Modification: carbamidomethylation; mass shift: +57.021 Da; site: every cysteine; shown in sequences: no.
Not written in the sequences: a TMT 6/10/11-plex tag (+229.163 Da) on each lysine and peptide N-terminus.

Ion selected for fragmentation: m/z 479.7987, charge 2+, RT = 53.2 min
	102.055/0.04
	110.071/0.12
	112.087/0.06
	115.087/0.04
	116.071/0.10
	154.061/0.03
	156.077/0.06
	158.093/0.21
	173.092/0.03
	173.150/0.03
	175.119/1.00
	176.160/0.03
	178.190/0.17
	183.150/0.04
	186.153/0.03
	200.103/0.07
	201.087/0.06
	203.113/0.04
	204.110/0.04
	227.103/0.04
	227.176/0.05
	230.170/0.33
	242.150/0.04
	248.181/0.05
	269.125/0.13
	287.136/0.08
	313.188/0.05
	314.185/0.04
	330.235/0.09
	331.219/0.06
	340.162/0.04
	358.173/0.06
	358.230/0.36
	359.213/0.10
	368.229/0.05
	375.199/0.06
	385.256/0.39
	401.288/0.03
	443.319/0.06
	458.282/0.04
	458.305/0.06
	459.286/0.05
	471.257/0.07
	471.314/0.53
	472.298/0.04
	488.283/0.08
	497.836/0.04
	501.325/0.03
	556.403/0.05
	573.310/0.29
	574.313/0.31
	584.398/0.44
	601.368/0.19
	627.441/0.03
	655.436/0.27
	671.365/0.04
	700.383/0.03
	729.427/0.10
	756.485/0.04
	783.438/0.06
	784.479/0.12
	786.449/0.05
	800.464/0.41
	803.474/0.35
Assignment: GALLAER
Estimated confidence: 50%
Other contenders: GALLEAR, probability 25%; anything else, probability 25%
Two adjacent residues could be the other way round.
Measured neutral mass: 957.583 Da
Peaks accounted for, taking the likeliest candidate: 175.119 is y1, 375.199 is y3, 488.283 is y4, 601.368 is y5, 358.230 is b2, 471.314 is b3, 584.398 is b4, 655.436 is b5, 784.479 is b6, 158.093 is y1-NH3, 287.136 is y2-NH3, 358.173 is y3-NH3, 471.257 is y4-NH3, 330.235 is a2, 443.319 is a3, 556.403 is a4, 627.441 is a5, 756.485 is a6, 173.092 is AE-CO internal, 201.087 is AE internal, 227.176 is LL internal, 102.055 is Imm-E, 112.087 is Imm-R-NH3, 230.170 is intact tag

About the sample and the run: Taxon: Homo sapiens. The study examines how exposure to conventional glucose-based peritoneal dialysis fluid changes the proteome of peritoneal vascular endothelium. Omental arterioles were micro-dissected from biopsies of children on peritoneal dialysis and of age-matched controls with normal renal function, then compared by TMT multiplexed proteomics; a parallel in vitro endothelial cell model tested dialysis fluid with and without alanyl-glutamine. Digested with trypsin. Measured on Q Exactive (HCD).